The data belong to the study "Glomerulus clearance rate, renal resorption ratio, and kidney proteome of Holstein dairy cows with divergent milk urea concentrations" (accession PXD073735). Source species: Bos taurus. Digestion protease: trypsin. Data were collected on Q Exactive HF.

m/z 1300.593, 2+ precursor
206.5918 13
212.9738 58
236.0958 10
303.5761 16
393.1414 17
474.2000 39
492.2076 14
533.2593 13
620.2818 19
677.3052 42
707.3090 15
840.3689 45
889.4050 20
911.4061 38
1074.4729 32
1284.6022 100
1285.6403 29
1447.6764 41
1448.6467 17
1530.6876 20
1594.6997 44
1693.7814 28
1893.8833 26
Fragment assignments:
393.1414,b_4
474.2000,b_5-H2O
492.2076,b_5
533.2593,y_4
620.2818,y_5
677.3052,y_6
707.3090,b_7
840.3689,y_7
889.4050,b_9-H2O
911.4061,y_8
1074.4729,y_9
1284.6022,y_11
1447.6764,y_12
1594.6997,y_13
1693.7814,y_14
1893.8833,y_16
Candidates:
* SAM[Oxidation]SVQSSLVM[Oxidation]YPIYAYGSEEQK, 99%
Modifications: oxidation on M3 and oxidation on M11 | Molecular formula: C113H174N26O40S2 | Cleavages seen: 13 of 22 | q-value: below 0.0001 | Source protein: Glutaryl-CoA dehydrogenase, mitochondrial (GCDH, Q2KHZ9) | Position in protein: 139-161 | Taxon: Bos taurus | Neutral mass: 2599.171 Da | Order taken from the database: S1-S4, Q6-S7, S8-L9, P13-I14, E20-K23